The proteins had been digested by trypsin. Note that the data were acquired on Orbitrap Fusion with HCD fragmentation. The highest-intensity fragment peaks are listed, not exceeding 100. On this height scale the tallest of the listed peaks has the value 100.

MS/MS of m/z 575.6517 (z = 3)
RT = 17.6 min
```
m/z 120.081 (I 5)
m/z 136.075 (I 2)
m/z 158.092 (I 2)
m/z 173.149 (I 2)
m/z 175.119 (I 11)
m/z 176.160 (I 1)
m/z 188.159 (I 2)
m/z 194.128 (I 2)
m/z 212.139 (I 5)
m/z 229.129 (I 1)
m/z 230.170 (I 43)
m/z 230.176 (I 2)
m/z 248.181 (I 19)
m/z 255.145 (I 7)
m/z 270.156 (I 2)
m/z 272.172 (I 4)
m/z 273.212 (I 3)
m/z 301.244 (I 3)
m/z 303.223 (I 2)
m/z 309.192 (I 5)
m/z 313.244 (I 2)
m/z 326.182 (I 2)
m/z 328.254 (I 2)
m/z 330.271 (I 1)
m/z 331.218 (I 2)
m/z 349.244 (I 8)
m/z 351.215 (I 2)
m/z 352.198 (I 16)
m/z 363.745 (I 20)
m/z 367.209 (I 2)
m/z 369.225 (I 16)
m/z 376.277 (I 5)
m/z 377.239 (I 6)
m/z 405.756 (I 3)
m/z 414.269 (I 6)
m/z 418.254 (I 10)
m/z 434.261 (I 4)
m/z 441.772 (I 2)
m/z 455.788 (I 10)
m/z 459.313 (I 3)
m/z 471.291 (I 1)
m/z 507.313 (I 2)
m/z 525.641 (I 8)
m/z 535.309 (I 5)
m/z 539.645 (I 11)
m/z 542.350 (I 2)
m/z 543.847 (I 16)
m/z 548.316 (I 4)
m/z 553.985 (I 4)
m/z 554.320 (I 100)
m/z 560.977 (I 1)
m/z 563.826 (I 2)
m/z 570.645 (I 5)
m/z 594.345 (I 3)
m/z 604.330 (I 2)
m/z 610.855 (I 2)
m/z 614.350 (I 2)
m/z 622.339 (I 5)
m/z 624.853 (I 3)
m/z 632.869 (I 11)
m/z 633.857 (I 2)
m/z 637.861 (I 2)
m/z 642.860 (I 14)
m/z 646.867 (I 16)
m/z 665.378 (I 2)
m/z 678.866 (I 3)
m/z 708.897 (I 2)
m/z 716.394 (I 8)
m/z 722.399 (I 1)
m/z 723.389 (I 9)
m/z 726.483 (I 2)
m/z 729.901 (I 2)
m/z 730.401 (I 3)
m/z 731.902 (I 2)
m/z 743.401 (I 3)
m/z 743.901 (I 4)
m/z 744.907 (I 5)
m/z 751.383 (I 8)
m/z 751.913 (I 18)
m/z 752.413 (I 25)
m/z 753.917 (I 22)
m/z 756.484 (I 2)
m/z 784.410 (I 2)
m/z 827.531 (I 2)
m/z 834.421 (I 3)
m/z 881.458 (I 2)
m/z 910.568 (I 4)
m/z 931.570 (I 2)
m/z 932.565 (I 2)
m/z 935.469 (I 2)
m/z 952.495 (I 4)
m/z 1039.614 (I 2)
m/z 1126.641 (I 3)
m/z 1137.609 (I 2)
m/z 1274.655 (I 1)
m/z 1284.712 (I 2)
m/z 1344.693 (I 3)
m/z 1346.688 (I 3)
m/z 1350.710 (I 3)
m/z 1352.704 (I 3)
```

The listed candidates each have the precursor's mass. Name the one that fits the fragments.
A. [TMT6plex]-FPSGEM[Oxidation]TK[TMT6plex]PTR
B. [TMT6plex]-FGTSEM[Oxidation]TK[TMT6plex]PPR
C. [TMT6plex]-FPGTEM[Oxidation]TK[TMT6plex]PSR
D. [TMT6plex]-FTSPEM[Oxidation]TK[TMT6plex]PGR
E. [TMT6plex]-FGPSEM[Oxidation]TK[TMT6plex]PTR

The answer is [TMT6plex]-FGTSEM[Oxidation]TK[TMT6plex]PPR, option B.

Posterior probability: 99%
Fragment matches: 120.081 imm F, 158.092 y1-NH3, 175.119 y1, 230.170 whole tag, 255.145 y2-NH3, 272.172 y2, 349.244 a1, 351.215 y3-H2O, 352.198 y3-NH3, 363.745 y4++, 369.225 y3, 377.239 b1, 405.756 y5-NH3++, 414.269 y5++, 434.261 b2, 507.313 a3, 535.309 b3, 554.320 p-CH4SO+++, 594.345 a4, 604.330 b4-H2O, 622.339 b4, 678.866 b8++, 723.389 a5, 726.483 y4, 751.383 b5, 827.531 y5, 834.421 b6-CH4SO, 910.568 y6-CH4SO, 935.469 b7-CH4SO, 1039.614 y7-CH4SO, 1126.641 y8-CH4SO, 1274.655 y9-NH3, 1284.712 y10-CH4SO